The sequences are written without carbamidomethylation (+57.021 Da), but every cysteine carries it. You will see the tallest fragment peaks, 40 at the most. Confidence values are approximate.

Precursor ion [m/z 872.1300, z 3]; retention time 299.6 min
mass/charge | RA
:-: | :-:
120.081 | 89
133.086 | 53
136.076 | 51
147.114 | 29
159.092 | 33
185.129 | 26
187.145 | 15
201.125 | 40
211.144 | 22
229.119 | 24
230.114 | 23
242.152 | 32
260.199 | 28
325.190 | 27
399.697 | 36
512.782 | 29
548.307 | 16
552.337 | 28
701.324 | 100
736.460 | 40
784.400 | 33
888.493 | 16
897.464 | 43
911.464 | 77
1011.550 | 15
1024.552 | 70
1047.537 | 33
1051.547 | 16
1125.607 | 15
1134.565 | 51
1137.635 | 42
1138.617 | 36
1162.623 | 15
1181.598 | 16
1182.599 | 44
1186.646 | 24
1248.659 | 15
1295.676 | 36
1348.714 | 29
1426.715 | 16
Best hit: HTDSLFPILLQTLSDESDEVILK as its M+1 isotope
Conf.: 90%
Mods: none; Cleavages seen: 10 of 22; Organism: Homo sapiens; Precursor neutral mass: 2613.368 Da (M+1 peak)
Explained peaks: 147.114 is y1 | 260.199 is y2 | 187.145 is y3^2 | 1047.537 is y9 | 1134.565 is y10 | 701.324 is b6 | 399.697 is b7^2 | 911.464 is b8 | 1024.552 is b9 | 512.782 is b9^2 | 1137.635 is b10 | 1248.659 is b11-17 | 1348.714 is b12-18 | 897.464 is b16-17^2 | 201.125 is int(SL) | 211.144 is int(PI) | 229.119 is int(EV) | 230.114 is int(QT) | 242.152 is int(LQ) | 120.081 is immonium F

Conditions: Sample source (organism): Homo sapiens. Sample details: material: cells; time: 32 h chase. Protease used: trypsin. Ion dissociation was performed by HCD.